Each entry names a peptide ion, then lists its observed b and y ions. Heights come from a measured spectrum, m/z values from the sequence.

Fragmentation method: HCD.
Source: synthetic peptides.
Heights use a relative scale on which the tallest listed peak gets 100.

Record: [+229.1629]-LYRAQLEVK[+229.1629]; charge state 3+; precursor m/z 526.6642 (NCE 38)
331.7130	16	b3^2
343.2543	18	b1
367.2315	6	b4^2
376.2757	100	y1
431.2608	7	b5^2
475.3441	59	y2
506.3176	16	b2
552.3242	35	b7^2
601.8584	12	b8^2
604.3867	62	y3
618.3691	16	y8^2
717.4708	33	y4
733.4558	5	b4
916.5665	6	y6
1103.6411	11	b7
1202.7095	4	b8

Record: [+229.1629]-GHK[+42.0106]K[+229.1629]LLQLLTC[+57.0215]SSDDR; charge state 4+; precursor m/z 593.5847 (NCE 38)
175.1190	40	y1
287.1917	4	b1
290.1459	38	y2
297.6817	9	b3^2
317.8762	43	b4^3
355.5709	68	b5^3
370.1374	4	y6^2
393.2656	32	b6^3
405.1729	5	y3
424.2506	11	b2
435.9518	85	b7^3
473.6465	15	b8^3
476.3106	35	b4^2
492.2049	10	y4
532.8527	42	b5^2
545.0237	4	b10^3
579.2369	29	y5
589.3947	54	b6^2
653.4240	100	b7^2
709.9660	25	b8^2
739.2675	27	y6
766.5081	5	b9^2
840.3152	51	y7
953.3993	12	y8
1066.4834	5	y9

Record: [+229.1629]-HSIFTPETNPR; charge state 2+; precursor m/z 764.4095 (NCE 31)
175.1190	34	y1
272.1717	24	y2
367.2291	100	b1
386.2146	7	y3
454.2611	49	b2
487.2623	51	y4
567.3452	41	b3
713.3577	41	y6
714.4136	44	b4
814.4053	20	y7
815.4613	46	b5
961.4738	54	y8
1041.5566	18	b7
1074.5579	34	y9
1161.5898	94	y10
1256.6472	15	b9

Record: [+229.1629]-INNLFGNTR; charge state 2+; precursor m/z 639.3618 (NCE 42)
175.1190	58	y1
276.1666	8	y2
343.2543	100	b1
390.2096	3	y3
447.2310	10	y4
457.2972	18	b2
571.3401	48	b3
594.2994	10	y5
684.4242	22	b4
707.3835	5	y6
821.4265	5	y7
831.4926	6	b5
888.5141	6	b6
935.4694	12	y8
1002.5570	4	b7

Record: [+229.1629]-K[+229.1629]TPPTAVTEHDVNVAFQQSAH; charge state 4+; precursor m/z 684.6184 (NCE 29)
156.0768	83	y1
227.1139	3	y2
314.1459	8	y3
344.7415	6	b2^2
442.2045	3	y4
507.6328	21	b10^3
527.8367	5	b6^2
545.9750	100	b11^3
570.2631	4	y5
577.3709	5	b7^2
578.9979	45	b12^3
617.0122	82	b13^3
627.8947	4	b8^2
650.0350	48	b14^3
673.7141	33	b15^3
692.4160	25	b9^2
717.3315	18	y6
722.7368	9	b16^3
760.9455	5	b10^2
765.4230	9	b17^3
788.3686	33	y7
808.1092	5	b18^3
867.9932	5	b12^2
887.4370	11	y8
925.0146	5	b13^2
974.5488	5	b14^2
1001.4799	12	y9
1010.0674	6	b15^2
1083.6016	4	b16^2
1100.5483	5	y10
1215.5753	5	y11

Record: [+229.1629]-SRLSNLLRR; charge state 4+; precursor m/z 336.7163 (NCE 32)
175.1190	65	y1
222.6557	3	y3^2
237.1553	18	b2^2
279.1977	7	y4^2
293.6974	4	b3^2
317.2022	11	b1
331.2201	5	y2
336.2192	13	y5^2
337.2133	39	b4^2
379.7352	56	y6^2
390.5821	11	b8^3
394.2348	100	b5^2
436.2773	27	y7^2
444.3041	5	y3
450.7769	19	b6^2
507.3189	7	b7^2
673.4194	3	b4
758.4631	2	y6
787.4623	7	b5
900.5464	3	b6

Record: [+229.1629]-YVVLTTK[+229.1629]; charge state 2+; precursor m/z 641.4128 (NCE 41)
376.2757	42	y1
393.2336	100	b1
477.3234	36	y2
492.3019	91	b2
578.3711	53	y3
591.3704	77	b3
691.4551	47	y4
704.4544	35	b4
790.5236	34	y5
805.5021	13	b5
889.5920	22	y6
906.5498	3	b6